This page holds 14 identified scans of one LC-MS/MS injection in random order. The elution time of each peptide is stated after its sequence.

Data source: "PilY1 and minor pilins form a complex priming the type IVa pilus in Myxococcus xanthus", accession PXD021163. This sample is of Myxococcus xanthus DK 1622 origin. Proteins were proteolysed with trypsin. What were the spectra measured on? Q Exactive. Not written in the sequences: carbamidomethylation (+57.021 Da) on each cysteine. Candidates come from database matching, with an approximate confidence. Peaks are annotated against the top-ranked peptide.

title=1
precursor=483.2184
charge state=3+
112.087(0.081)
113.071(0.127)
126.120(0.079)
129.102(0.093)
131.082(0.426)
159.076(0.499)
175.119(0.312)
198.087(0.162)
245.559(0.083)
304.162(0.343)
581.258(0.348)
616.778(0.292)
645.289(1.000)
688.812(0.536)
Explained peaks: 175.119 -> y1, 304.162 -> y2, 581.258 -> y9²⁺, 616.778 -> y10²⁺, 645.289 -> y11²⁺, 688.812 -> y12²⁺, 159.076 -> b2, 198.087 -> b3-H2O, 131.082 -> a2, 112.087 -> Imm-R-NH3
Sequences that fit:
1) ASGAAERDEQEER [99%]
Retention time: 4.8 min

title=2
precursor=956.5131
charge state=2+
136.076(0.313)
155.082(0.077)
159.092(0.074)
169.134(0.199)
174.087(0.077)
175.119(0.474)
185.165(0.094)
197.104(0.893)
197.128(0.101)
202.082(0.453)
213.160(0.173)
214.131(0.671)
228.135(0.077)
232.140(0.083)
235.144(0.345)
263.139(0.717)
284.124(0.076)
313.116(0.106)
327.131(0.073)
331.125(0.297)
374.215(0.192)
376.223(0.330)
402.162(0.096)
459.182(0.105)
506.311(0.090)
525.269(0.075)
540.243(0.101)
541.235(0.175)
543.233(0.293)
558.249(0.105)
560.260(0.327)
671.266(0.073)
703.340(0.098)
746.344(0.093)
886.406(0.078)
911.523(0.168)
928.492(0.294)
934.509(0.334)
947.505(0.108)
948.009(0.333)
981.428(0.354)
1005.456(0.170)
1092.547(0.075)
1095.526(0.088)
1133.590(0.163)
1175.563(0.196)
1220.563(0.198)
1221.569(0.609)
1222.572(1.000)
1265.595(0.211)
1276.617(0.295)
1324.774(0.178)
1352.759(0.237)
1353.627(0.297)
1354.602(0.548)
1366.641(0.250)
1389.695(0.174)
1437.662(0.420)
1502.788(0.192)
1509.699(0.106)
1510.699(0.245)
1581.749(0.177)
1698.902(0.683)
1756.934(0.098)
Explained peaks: 175.119 -> y1, 232.140 -> y2, 560.260 -> y5, 746.344 -> y6, 1005.456 -> y9, 1175.563 -> y11, 1276.617 -> y12, 1389.695 -> y13, 1502.788 -> y14, 1698.902 -> y16, 214.131 -> b2, 1352.759 -> b13, 543.233 -> y5-NH3, 197.104 -> b2-NH3, 506.311 -> b5-NH3, 1324.774 -> a13, 947.505 -> prec-H2O²⁺, 948.009 -> prec-NH3²⁺, 159.092 -> Imm-W
Sequences that fit:
1) GRPVILTGIASTWPACGR [99%]
Likely interfering peptide: NSEAGVMPGEQLMTEMGK (2+, m/z 954.93): 202.082 -> b2, 331.125 -> b3, 402.162 -> b4, 459.182 -> b5, 558.249 -> b6, 1220.563 -> y11
Retention time: 70.5 min

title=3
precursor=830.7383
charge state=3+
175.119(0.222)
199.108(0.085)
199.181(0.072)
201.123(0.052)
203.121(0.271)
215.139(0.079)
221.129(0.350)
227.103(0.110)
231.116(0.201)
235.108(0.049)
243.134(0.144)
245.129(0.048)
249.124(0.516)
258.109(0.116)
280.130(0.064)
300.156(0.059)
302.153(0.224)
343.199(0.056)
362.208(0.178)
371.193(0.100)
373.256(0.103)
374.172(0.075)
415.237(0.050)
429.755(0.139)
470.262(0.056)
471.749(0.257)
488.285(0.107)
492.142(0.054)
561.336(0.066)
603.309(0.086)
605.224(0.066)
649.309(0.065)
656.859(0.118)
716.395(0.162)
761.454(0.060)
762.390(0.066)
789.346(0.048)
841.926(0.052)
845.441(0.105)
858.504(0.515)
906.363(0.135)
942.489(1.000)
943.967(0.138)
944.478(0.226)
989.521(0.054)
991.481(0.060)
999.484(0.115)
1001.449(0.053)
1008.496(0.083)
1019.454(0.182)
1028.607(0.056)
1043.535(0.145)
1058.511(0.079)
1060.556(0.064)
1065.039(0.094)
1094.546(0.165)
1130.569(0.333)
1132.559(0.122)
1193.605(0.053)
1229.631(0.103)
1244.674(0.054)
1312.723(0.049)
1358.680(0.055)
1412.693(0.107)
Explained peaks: 175.119 -> y1, 373.256 -> y3, 488.285 -> y4, 603.309 -> y5, 716.395 -> y6, 845.441 -> y7, 942.489 -> y8, 471.749 -> y8²⁺, 1043.535 -> y9, 1130.569 -> y10, 1229.631 -> y11, 1358.680 -> y12, 231.116 -> b2, 302.153 -> b3, 415.237 -> b4, 906.363 -> b8, 1019.454 -> b9, 841.926 -> y15-NH3²⁺, 1001.449 -> b9-H2O, 203.121 -> a2, 199.108 -> internal-TP, 215.139 -> internal-LT, 227.103 -> internal-PE, 243.134 -> internal-LE, 492.142 -> internal-TDCD
Sequences that fit:
1) MVALTDCDILEVSTPELDDVVR [99%]
Retention time: 100.3 min

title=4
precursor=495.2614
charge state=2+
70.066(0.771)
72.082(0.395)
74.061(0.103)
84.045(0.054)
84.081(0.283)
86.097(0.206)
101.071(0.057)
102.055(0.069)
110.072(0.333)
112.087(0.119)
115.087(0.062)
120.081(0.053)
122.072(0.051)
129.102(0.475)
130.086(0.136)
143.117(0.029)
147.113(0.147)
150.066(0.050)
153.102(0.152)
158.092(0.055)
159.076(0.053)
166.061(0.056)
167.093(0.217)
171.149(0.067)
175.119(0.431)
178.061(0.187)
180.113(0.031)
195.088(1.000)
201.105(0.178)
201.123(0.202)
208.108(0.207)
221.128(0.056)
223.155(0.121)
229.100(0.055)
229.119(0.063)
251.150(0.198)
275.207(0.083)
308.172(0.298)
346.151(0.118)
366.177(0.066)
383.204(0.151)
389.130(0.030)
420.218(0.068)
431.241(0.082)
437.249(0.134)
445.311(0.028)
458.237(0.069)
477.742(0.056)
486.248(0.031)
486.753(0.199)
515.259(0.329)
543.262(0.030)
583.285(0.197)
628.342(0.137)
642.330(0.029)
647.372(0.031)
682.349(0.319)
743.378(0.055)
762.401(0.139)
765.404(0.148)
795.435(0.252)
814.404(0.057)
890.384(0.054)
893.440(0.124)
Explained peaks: 175.119 -> y1, 420.218 -> y4, 583.285 -> y5, 682.349 -> y6, 795.435 -> y7, 195.088 -> b2, 308.172 -> b3, 158.092 -> y1-NH3, 458.237 -> y8-NH3²⁺, 167.093 -> a2, 486.753 -> prec-NH3²⁺, 159.076 -> internal-GT, 223.155 -> internal-HI-CO, 251.150 -> internal-HI, 72.082 -> Imm-V, 74.061 -> Imm-T, 86.097 -> Imm-L/I, 110.072 -> Imm-H, 112.087 -> Imm-R-NH3
Sequences that fit:
1) GHIVYGTSR [99%]
Retention time: 10.8 min

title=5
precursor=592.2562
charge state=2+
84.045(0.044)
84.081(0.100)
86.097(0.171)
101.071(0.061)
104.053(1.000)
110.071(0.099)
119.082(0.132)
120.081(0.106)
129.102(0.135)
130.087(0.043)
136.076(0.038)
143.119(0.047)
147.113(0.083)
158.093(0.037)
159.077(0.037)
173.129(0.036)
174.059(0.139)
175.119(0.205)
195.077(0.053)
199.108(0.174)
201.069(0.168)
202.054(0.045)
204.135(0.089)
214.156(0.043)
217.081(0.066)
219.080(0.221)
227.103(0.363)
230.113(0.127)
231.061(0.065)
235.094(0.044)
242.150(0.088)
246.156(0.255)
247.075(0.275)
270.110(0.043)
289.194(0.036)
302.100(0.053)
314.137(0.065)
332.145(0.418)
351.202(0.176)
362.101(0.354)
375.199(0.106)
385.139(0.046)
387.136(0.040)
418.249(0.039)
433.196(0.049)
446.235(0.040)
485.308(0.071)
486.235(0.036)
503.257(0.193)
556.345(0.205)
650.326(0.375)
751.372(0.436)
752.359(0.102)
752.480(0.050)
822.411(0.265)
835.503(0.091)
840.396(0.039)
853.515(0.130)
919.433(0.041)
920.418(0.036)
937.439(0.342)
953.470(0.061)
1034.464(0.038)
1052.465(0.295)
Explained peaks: 175.119 -> y1, 246.156 -> y2, 375.199 -> y3, 503.257 -> y4, 650.326 -> y5, 751.372 -> y6, 822.411 -> y7, 937.439 -> y8, 1052.465 -> y9, 247.075 -> b2, 362.101 -> b3, 158.093 -> y1-NH3, 486.235 -> y4-NH3, 919.433 -> y8-H2O, 920.418 -> y8-NH3, 219.080 -> a2, 231.061 -> internal-DD, 302.100 -> internal-DDA, 84.045 -> Imm-E-H2O, 101.071 -> Imm-Q, 104.053 -> Imm-M, 120.081 -> Imm-F
Sequences that fit:
1) MDDATFQEAR [99%]
Retention time: 25.2 min

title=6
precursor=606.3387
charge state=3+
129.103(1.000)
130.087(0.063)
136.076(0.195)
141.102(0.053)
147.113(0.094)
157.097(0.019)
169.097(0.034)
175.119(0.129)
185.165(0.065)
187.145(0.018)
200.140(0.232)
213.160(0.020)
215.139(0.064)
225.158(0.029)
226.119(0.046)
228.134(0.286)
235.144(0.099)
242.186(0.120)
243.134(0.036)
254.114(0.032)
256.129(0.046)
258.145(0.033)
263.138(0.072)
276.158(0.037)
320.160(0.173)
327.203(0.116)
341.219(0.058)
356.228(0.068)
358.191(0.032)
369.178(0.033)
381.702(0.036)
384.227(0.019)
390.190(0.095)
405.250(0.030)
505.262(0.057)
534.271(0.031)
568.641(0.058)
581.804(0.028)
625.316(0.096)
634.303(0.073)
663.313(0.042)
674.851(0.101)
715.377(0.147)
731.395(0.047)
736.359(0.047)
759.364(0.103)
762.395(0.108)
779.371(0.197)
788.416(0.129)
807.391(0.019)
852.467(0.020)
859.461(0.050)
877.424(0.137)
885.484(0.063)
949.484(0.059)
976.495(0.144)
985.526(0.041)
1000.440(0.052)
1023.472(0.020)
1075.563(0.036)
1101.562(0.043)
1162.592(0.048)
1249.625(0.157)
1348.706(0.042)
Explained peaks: 147.113 -> y1, 276.158 -> y2, 505.262 -> y4, 634.303 -> y5, 762.395 -> y6, 381.702 -> y6²⁺, 877.424 -> y7, 976.495 -> y8, 1075.563 -> y9, 1162.592 -> y10, 581.804 -> y10²⁺, 1249.625 -> y11, 625.316 -> y11²⁺, 1348.706 -> y12, 674.851 -> y12²⁺, 731.395 -> y13²⁺, 788.416 -> y14²⁺, 852.467 -> y15²⁺, 568.641 -> y15³⁺, 242.186 -> b2, 356.228 -> b3, 129.103 -> y1-H2O, 130.087 -> y1-NH3, 258.145 -> y2-H2O, 225.158 -> b2-NH3, 327.203 -> internal-NLV
Sequences that fit:
1) LKNLVSSVVDKETQEK [99%]
Retention time: 40.9 min

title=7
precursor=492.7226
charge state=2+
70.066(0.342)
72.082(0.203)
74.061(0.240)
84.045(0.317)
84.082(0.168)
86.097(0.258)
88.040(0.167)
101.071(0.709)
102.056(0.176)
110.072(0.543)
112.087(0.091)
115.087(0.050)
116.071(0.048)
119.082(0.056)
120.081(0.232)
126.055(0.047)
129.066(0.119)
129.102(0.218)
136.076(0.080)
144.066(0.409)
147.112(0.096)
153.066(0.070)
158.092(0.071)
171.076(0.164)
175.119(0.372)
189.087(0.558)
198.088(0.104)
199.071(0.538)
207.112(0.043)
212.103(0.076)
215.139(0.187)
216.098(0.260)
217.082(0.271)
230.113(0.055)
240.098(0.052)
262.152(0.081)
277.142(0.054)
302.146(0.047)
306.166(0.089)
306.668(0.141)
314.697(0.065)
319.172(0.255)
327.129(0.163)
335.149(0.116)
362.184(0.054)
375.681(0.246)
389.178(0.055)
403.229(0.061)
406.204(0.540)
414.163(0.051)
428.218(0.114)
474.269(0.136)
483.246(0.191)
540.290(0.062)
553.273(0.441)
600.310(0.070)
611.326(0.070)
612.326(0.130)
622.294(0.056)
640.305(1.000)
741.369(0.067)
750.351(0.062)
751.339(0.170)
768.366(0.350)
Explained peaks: 175.119 -> y1, 262.152 -> y2, 319.172 -> y3, 406.204 -> y4, 553.273 -> y5, 277.142 -> y5²⁺, 640.305 -> y6, 768.366 -> y7, 217.082 -> b2, 158.092 -> y1-NH3, 302.146 -> y3-NH3, 389.178 -> y4-NH3, 622.294 -> y6-H2O, 750.351 -> y7-H2O, 751.339 -> y7-NH3, 375.681 -> y7-H2O²⁺, 199.071 -> b2-H2O, 327.129 -> b3-H2O, 414.163 -> b4-H2O, 88.040 -> a1, 189.087 -> a2, 198.088 -> internal-QS-H2O, 212.103 -> internal-TQ-H2O, 216.098 -> internal-QS, 230.113 -> internal-TQ, 74.061 -> Imm-T, 84.045 -> Imm-Q-NH3, 101.071 -> Imm-Q, 112.087 -> Imm-R-NH3, 120.081 -> Imm-F
Sequences that fit:
1) DTQSFSGSR [99%]
Retention time: 9.7 min

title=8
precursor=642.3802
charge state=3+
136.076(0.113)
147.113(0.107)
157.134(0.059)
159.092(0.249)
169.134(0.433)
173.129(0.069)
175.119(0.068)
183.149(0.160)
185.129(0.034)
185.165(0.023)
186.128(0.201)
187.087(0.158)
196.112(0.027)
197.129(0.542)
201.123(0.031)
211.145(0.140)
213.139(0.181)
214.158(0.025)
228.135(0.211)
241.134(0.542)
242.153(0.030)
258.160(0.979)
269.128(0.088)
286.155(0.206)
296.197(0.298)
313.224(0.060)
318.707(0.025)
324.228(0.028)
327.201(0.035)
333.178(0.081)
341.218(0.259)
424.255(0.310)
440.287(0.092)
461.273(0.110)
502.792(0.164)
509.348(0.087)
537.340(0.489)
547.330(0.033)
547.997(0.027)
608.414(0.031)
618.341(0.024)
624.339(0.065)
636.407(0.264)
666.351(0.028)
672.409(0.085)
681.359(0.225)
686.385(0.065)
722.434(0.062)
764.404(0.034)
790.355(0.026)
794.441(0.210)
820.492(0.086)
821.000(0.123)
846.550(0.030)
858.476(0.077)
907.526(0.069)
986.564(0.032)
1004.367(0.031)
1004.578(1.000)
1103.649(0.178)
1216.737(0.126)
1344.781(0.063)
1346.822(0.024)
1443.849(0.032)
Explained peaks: 147.113 -> y1, 333.178 -> y3, 461.273 -> y4, 624.339 -> y5, 681.359 -> y6, 794.441 -> y7, 907.526 -> y8, 1004.578 -> y9, 502.792 -> y9²⁺, 1103.649 -> y10, 1216.737 -> y11, 1344.781 -> y12, 1443.849 -> y13, 722.434 -> y13²⁺, 820.492 -> y15²⁺, 547.330 -> y15³⁺, 286.155 -> b2, 986.564 -> y9-H2O, 258.160 -> a2, 169.134 -> internal-VP-CO, 183.149 -> internal-PL-CO, 197.129 -> internal-VP, 211.145 -> internal-PL, 228.135 -> internal-VQ, 296.197 -> internal-VPV, 324.228 -> internal-PLL, 327.201 -> internal-VVQ, 341.218 -> internal-VQL, 424.255 -> internal-PVVQ, 440.287 -> internal-VVQL, 537.340 -> internal-PVVQL, 636.407 -> internal-PVVQLV, 672.409 -> internal-PLLGYK, 136.076 -> Imm-Y, 159.092 -> Imm-W, 821.000 -> y15²⁺+i
Sequences that fit:
1) WVPVVQLVPLLGYKGEK [99%]
Retention time: 102.6 min

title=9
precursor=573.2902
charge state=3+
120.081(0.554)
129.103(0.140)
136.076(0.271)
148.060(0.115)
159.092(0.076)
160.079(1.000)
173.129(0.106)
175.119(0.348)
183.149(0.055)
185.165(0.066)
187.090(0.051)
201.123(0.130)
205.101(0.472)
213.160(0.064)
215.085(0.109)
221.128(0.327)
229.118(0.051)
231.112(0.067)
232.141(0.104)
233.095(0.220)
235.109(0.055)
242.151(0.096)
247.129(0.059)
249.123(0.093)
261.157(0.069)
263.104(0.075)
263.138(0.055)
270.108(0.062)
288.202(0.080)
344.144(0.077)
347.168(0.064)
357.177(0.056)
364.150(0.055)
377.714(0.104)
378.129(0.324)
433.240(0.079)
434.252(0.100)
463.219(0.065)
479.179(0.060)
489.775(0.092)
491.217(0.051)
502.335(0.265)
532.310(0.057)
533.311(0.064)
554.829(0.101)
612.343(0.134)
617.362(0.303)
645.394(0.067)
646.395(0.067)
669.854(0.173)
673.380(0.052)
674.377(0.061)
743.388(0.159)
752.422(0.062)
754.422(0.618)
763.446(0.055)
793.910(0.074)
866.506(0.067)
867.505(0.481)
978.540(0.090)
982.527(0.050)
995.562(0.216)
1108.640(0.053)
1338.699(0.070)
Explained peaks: 175.119 -> y1, 288.202 -> y2, 502.335 -> y4, 617.362 -> y5, 754.422 -> y6, 377.714 -> y6²⁺, 867.505 -> y7, 434.252 -> y7²⁺, 995.562 -> y8, 1108.640 -> y9, 554.829 -> y9²⁺, 612.343 -> y10²⁺, 1338.699 -> y11, 669.854 -> y11²⁺, 743.388 -> y12²⁺, 793.910 -> y13²⁺, 233.095 -> b2, 978.540 -> y8-NH3, 489.775 -> y8-NH3²⁺, 215.085 -> b2-H2O, 205.101 -> a2, 201.123 -> internal-DL-CO, 221.128 -> internal-TF-CO, 229.118 -> internal-DL, 231.112 -> internal-TF-H2O, 235.109 -> internal-FD-CO, 242.151 -> internal-LQ, 249.123 -> internal-TF, 263.104 -> internal-FD, 344.144 -> internal-DDL, 357.177 -> internal-DLQ, 364.150 -> internal-TFD, 378.129 -> internal-FDD, 479.179 -> internal-TFDD, 491.217 -> internal-FDDL, 120.081 -> Imm-F
Sequences that fit:
1) MTFDDLQLHDTLLR [99%]
Retention time: 76.5 min

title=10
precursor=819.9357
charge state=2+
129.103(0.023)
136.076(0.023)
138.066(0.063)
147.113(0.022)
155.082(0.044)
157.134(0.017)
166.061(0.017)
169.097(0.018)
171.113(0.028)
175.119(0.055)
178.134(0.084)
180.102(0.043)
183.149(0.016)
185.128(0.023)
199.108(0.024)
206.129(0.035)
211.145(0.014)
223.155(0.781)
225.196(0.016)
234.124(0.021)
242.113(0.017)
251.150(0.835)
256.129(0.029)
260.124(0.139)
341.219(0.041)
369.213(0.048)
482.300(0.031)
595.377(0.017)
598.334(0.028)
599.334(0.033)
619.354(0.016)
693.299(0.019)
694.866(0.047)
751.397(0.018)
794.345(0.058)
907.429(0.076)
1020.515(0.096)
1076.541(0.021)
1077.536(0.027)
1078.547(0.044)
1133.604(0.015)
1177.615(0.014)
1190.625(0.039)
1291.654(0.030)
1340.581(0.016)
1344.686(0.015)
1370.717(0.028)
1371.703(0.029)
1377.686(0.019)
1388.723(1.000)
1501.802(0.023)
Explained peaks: 175.119 -> y1, 693.299 -> y5, 794.345 -> y6, 907.429 -> y7, 1020.515 -> y8, 1133.604 -> y9, 1190.625 -> y10, 1291.654 -> y11, 1388.723 -> y12, 694.866 -> y12²⁺, 1501.802 -> y13, 751.397 -> y13²⁺, 251.150 -> b2, 619.354 -> b6, 1370.717 -> y12-H2O, 1371.703 -> y12-NH3, 223.155 -> a2, 171.113 -> internal-GI, 183.149 -> internal-LP-CO, 199.108 -> internal-PT, 211.145 -> internal-LP, 256.129 -> internal-PTG, 369.213 -> internal-LPTG, 482.300 -> internal-PTGII
Sequences that fit:
1) HLPTGIIITCQTER [99%]
Retention time: 49.1 min

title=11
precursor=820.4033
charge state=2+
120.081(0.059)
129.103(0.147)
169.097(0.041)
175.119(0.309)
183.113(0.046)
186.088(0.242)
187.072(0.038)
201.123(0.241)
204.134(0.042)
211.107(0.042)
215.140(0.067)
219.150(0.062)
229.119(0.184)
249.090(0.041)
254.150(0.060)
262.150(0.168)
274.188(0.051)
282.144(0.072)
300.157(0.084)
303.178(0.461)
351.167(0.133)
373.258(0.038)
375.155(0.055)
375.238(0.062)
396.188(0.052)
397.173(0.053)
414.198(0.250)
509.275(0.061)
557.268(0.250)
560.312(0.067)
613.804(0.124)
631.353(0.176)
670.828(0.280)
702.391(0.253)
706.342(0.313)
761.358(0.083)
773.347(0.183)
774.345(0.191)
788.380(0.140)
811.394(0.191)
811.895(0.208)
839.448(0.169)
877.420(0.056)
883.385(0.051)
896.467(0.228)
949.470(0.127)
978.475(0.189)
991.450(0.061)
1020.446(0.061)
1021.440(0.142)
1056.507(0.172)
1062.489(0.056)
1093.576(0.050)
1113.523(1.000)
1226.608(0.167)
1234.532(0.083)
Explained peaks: 175.119 -> y1, 262.150 -> y2, 375.238 -> y3, 560.312 -> y5, 631.353 -> y6, 702.391 -> y7, 839.448 -> y8, 896.467 -> y9, 1056.507 -> y10, 1113.523 -> y11, 557.268 -> y11²⁺, 1226.608 -> y12, 613.804 -> y12²⁺, 670.828 -> y13²⁺, 706.342 -> y14²⁺, 229.119 -> b2, 300.157 -> b3, 414.198 -> b4, 211.107 -> b2-H2O, 282.144 -> b3-H2O, 396.188 -> b4-H2O, 397.173 -> b4-NH3, 509.275 -> b5-H2O, 991.450 -> b10-H2O, 1062.489 -> b11-H2O, 201.123 -> a2, 811.394 -> prec-H2O²⁺, 811.895 -> prec-NH3²⁺, 186.088 -> internal-AN
Sequences that fit:
1) EVANIGCGHAANALSR [99%]
Retention time: 28.0 min

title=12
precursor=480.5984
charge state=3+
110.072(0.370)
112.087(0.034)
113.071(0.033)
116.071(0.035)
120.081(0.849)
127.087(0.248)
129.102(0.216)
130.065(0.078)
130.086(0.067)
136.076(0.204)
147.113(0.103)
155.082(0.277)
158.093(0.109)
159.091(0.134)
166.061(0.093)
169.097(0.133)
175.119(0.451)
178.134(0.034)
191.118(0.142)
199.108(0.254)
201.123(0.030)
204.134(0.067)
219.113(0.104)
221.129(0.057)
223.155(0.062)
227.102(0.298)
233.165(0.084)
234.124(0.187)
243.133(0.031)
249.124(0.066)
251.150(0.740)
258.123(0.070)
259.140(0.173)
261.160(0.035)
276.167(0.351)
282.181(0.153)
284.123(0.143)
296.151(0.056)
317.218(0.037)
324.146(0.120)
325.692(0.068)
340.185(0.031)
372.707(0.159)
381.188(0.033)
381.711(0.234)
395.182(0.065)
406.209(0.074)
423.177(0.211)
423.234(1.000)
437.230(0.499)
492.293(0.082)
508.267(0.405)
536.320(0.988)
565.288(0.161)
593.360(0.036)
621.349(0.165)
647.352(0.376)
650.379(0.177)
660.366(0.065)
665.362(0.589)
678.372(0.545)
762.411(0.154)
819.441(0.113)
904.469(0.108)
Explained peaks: 175.119 -> y1, 276.167 -> y2, 423.234 -> y3, 536.320 -> y4, 665.362 -> y5, 762.411 -> y6, 381.711 -> y6²⁺, 819.441 -> y7, 251.150 -> b2, 437.230 -> b3, 508.267 -> b4, 621.349 -> b5, 678.372 -> b6, 904.469 -> b8, 158.093 -> y1-NH3, 259.140 -> y2-NH3, 406.209 -> y3-NH3, 647.352 -> y5-H2O, 372.707 -> y6-H2O²⁺, 660.366 -> b6-H2O, 223.155 -> a2, 593.360 -> a5, 650.379 -> a6, 127.087 -> internal-GP-CO, 155.082 -> internal-GP, 199.108 -> internal-PE-CO, 221.129 -> internal-FT-CO, 227.102 -> internal-PE, 233.165 -> internal-LF-CO, 243.133 -> internal-EL, 249.124 -> internal-FT, 258.123 -> internal-WA, 261.160 -> internal-LF, 284.123 -> internal-GPE, 296.151 -> internal-HW-CO, 324.146 -> internal-HW, 340.185 -> internal-PEL, 395.182 -> internal-HWA, 110.072 -> Imm-H, 112.087 -> Imm-R-NH3, 120.081 -> Imm-F, 159.091 -> Imm-W
Sequences that fit:
1) LHWALGPELFTR [99%]
Retention time: 83.0 min

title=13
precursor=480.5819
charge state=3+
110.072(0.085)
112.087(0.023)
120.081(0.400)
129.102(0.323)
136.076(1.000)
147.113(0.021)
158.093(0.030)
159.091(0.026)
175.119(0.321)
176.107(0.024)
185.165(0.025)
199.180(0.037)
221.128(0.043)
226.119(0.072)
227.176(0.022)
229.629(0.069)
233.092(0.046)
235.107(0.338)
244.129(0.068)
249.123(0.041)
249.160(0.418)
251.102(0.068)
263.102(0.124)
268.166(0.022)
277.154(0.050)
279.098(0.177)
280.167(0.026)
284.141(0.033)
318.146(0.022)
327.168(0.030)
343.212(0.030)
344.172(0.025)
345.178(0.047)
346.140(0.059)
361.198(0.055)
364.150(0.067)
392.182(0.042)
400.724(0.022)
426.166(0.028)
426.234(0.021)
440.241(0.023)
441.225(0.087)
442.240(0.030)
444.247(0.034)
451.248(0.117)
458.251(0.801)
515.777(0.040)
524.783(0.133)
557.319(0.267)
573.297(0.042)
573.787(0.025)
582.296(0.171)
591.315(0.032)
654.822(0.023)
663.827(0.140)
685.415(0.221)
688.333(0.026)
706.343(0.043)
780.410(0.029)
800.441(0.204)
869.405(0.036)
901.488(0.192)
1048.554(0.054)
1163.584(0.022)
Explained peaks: 175.119 -> y1, 361.198 -> y2, 458.251 -> y3, 229.629 -> y3²⁺, 557.319 -> y4, 685.415 -> y5, 343.212 -> y5²⁺, 800.441 -> y6, 400.724 -> y6²⁺, 901.488 -> y7, 451.248 -> y7²⁺, 1048.554 -> y8, 524.783 -> y8²⁺, 1163.584 -> y9, 582.296 -> y9²⁺, 663.827 -> y10²⁺, 277.154 -> b2, 392.182 -> b3, 158.093 -> y1-NH3, 344.172 -> y2-NH3, 440.241 -> y3-H2O, 441.225 -> y3-NH3, 442.240 -> y7-H2O²⁺, 515.777 -> y8-H2O²⁺, 573.787 -> y9-NH3²⁺, 654.822 -> y10-H2O²⁺, 249.160 -> a2, 221.128 -> internal-FT-CO, 235.107 -> internal-DF-CO, 244.129 -> internal-DK, 249.123 -> internal-FT, 251.102 -> internal-YD-CO, 263.102 -> internal-DF, 279.098 -> internal-YD, 284.141 -> internal-PW, 327.168 -> internal-TDK-H2O, 345.178 -> internal-TDK, 346.140 -> internal-DFT-H2O, 364.150 -> internal-DFT, 426.166 -> internal-YDF, 444.247 -> internal-TDKV, 112.087 -> Imm-R-NH3, 120.081 -> Imm-F, 136.076 -> Imm-Y, 159.091 -> Imm-W
Sequences that fit:
1) LYDFTDKVPWR [99%]
Retention time: 65.8 min

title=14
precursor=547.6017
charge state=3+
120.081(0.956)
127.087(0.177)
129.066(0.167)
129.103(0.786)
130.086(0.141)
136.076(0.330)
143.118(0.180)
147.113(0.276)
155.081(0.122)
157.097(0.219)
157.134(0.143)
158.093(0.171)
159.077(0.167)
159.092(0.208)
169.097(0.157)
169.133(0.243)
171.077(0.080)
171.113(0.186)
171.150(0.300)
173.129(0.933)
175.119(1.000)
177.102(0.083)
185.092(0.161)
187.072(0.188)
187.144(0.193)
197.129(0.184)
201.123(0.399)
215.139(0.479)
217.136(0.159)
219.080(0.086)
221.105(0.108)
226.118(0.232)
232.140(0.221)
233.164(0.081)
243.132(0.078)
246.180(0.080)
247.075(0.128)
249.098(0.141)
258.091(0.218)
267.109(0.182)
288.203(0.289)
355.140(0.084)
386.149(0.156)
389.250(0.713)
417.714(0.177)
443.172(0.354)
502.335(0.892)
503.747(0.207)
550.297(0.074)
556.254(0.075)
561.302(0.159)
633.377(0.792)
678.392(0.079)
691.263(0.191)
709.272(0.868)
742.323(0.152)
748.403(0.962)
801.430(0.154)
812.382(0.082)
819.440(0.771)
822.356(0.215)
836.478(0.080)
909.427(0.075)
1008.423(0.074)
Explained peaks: 175.119 -> y1, 288.203 -> y2, 389.250 -> y3, 502.335 -> y4, 633.377 -> y5, 748.403 -> y6, 819.440 -> y7, 267.109 -> b2, 709.272 -> b6, 355.140 -> b6²⁺, 822.356 -> b7, 1008.423 -> b9, 158.093 -> y1-NH3, 801.430 -> y7-H2O, 550.297 -> y10-H2O²⁺, 249.098 -> b2-H2O, 691.263 -> b6-H2O, 143.118 -> internal-GL-CO, 159.077 -> internal-AD-CO, 171.113 -> internal-GL, 187.072 -> internal-AD, 187.144 -> internal-LT-CO, 197.129 -> internal-LT-H2O, 215.139 -> internal-LT, 219.080 -> internal-DM-CO, 247.075 -> internal-DM, 258.091 -> internal-PC, 386.149 -> internal-PCQ, 443.172 -> internal-PCQG, 556.254 -> internal-PCQGL
Sequences that fit:
1) EHPCQGLADMLTLR [99%]
Retention time: 67.4 min